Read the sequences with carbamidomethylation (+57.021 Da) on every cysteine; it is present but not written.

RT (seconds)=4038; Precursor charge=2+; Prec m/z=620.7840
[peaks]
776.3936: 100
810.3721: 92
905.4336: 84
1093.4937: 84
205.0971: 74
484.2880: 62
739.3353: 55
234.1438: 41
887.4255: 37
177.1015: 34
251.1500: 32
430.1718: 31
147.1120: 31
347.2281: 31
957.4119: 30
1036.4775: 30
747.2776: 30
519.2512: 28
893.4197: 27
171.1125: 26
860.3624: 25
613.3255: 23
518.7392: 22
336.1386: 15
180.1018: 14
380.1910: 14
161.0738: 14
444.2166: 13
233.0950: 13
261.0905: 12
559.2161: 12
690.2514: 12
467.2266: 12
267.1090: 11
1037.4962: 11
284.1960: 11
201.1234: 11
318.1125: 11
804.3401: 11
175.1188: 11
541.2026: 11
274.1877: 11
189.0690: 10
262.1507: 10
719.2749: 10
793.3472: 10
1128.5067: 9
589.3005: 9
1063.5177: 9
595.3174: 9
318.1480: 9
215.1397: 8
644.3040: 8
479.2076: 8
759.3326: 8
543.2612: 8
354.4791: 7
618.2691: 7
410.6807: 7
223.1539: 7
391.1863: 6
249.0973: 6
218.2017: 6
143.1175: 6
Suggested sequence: FGMEYEHLSK
Certainty: strong, 90%
Could also be: none found
Elemental formula: C56H81N13O17S | Theoretical neutral mass: 1239.5594 Da | Explained intensity: 62% | Cleavages seen: 9 of 9 | Stretches of unproven order: none
Peak labels:
  776.3936 y(6)
  905.4336 y(7)
  1093.4937 y(9)
  205.0971 b(2)
  484.2880 y(4)
  234.1438 y(2)
  887.4255 y(7)-H2O
  177.1015 a(2)
  251.1500 internal HL
  430.1718 internal YEH
  147.1120 y(1)
  347.2281 y(3)
  1036.4775 y(8)
  613.3255 y(5)
  518.7392 y(8)(2+)
  336.1386 b(3)
  380.1910 y(6)-NH3(2+)
  161.0738 internal GM-CO
  444.2166 y(7)-H2O(2+)
  233.0950 internal ME-CO
  261.0905 internal ME
  559.2161 internal EYEH
  467.2266 internal EHLS
  267.1090 internal EH
  201.1234 internal LS
  318.1125 internal GME
  189.0690 internal GM
  595.3174 y(5)-H2O
  223.1539 internal HL-CO
  249.0973 internal EH-H2O
Likely co-fragmented peptide: LGLM[Oxidation]AGYQESR (2+), giving b(2) 171.1125, y(1) 175.1188, y(2) 262.1507, b(3) 284.1960, y(4) 519.2512, y(6) 739.3353, y(7) 810.3721, y(8) 957.4119

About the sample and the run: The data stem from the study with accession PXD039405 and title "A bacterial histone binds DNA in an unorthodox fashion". Recorded for this sample: organism: Bdellovibrio bacteriovorus; material: cells; extract: whole cell extract; method: Q Exactive, HCD, 120 min gradient. Proteolysis: trypsin. Frag. method: HCD.